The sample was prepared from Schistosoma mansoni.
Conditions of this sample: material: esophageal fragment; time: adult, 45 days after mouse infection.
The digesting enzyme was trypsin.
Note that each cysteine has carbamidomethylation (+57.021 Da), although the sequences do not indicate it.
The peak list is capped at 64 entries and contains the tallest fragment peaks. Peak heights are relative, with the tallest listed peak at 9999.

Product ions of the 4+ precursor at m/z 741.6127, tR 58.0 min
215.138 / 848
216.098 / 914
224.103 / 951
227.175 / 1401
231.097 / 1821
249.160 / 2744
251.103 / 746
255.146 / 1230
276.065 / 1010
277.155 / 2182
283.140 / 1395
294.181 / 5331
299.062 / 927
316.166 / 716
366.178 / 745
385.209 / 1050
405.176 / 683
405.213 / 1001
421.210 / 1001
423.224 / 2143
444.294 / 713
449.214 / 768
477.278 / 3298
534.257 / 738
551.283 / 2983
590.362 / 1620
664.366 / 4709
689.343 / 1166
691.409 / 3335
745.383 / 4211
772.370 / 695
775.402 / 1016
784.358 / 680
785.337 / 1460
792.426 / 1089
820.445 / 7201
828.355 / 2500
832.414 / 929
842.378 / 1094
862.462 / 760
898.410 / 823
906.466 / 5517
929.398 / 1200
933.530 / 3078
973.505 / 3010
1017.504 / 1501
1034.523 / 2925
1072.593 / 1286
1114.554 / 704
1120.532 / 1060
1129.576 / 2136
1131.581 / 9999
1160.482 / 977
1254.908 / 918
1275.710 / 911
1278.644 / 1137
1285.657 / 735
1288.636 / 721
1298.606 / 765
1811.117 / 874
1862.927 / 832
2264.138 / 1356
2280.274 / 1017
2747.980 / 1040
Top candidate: LGVDCLNVGTNDMYHQNVLETLSSKR
Estimated confidence: 90%
PTMs: only the fixed ones
Monoisotopic mass: 2962.4277 Da
Mass error: -2.0 ppm
Protein match: T-complex protein 1 subunit epsilon (G4VF75)
Protein positions: 494-519
Stretches of unproven order: L1-D4, C5-N7, V8-V18, S23-R26
Assignments: 820.445 (y7); 691.409 (y6); 477.278 (y4); 933.530 (y8); 590.362 (y5); 385.209 (b4); 772.370 (b7)